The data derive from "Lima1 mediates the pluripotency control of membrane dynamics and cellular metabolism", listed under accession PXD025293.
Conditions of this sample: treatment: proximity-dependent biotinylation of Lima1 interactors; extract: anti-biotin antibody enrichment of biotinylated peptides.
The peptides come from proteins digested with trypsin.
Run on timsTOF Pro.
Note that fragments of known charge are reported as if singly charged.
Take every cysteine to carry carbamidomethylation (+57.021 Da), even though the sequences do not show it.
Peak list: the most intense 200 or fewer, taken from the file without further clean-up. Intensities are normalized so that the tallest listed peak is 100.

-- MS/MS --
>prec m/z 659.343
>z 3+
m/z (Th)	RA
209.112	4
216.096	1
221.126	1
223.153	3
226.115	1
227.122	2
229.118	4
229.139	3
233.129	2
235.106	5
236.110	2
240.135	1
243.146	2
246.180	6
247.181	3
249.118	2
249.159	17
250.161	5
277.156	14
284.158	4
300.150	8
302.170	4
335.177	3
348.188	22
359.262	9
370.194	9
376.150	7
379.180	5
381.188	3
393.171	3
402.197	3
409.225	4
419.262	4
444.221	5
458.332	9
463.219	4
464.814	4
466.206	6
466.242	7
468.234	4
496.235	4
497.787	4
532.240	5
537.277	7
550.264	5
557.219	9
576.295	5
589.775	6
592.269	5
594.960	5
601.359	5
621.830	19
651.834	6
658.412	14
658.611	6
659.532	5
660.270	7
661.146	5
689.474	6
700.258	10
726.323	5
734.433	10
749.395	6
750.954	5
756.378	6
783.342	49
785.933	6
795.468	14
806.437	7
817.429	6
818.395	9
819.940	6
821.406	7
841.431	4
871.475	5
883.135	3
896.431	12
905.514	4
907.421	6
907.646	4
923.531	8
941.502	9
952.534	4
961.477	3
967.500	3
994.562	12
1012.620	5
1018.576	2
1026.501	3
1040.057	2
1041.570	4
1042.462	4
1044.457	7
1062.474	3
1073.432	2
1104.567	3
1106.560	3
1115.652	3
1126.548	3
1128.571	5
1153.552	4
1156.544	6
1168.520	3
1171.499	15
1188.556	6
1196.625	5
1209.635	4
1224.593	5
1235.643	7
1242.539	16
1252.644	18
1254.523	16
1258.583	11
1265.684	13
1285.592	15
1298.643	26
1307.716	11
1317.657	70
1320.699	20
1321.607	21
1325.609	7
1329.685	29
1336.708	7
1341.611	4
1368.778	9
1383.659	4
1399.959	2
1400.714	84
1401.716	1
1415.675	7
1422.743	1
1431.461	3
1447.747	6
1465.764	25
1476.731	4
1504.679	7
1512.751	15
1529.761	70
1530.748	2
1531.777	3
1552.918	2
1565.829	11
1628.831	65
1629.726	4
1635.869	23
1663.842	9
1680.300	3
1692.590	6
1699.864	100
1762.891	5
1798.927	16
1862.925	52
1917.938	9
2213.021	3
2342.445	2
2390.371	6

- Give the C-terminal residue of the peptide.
  K = lysine.

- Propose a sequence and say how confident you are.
  IYAVEASTM(ox)AQHAEVLVK
How sure: 99%

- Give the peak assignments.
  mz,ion
229.118,VE internal
235.106,YA internal
246.180,y2
249.159,a2
250.161,a2 M+1
277.156,b2
348.188,b3
359.262,y3
458.332,y4
463.219,YAVE internal
466.206,QHAE internal
497.787,y9²⁺
576.295,b5
621.830,y11²⁺
756.378,y14-H2O²⁺
795.468,y7
841.431,y16-H2O²⁺
905.514,y8-H2O
923.531,y8
994.562,y9
1265.684,y12-CH4SO
1329.685,y12
1400.714,y13
1401.716,y13 M+1
1465.764,y14-CH4SO
1512.751,y14-NH3
1529.761,y14
1628.831,y15
1635.869,y16-CH4SO
1699.864,y16
1798.927,y17-CH4SO
1862.925,y17